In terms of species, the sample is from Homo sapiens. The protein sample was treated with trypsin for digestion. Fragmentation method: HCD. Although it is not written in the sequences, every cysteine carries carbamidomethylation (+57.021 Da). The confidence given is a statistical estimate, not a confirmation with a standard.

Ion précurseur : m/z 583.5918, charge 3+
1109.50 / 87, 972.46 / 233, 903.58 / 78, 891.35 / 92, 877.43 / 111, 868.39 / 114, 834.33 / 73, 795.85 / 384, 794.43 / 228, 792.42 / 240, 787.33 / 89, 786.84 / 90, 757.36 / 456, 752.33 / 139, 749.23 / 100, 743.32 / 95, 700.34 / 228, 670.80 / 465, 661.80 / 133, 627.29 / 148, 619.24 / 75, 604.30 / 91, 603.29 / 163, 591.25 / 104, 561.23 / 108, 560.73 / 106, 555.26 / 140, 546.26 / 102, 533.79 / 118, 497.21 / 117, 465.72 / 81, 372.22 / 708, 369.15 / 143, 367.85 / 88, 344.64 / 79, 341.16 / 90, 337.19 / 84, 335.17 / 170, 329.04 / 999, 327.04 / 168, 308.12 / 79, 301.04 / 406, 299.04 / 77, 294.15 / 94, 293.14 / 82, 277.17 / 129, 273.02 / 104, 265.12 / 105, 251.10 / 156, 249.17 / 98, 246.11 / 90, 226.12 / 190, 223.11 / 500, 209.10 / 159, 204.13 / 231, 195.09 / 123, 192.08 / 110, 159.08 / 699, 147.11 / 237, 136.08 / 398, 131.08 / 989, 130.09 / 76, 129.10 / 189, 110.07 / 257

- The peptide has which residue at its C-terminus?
  K, lysine.

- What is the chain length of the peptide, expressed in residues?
  The peptide has 18 residues.

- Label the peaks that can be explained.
  y1 +K 147.11 | y2 +G 204.13 | y3 +M 335.17 | y6 +GPN 603.29 | y7 +P 700.34 | y8 +G 757.36 | y10 +SQ 972.46 | y11^2 +H 555.26 | y13^2 +SG 627.29 | y14^2 +S 670.80 | y15^2 +Y 752.33 | y16^2 +S 795.85 | b2 +SA 159.08 | b3 +S 246.11 | y1-H2O 129.10 | y1-NH3 130.09 | y9-NH3 868.39 | y14-H2O^2 661.80 | y15-H2O^2 743.32 | y16-H2O^2 786.84 | y16-NH3^2 787.33 | a2 131.08 | int. GH 195.09 | int. SY-CO 223.11 | int. SY 251.10 | int. SSGH 369.15 | Imm-H 110.07 | Imm-Y 136.08

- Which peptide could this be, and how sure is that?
  1. SASYSSGHSQGPGPNMGK: 99%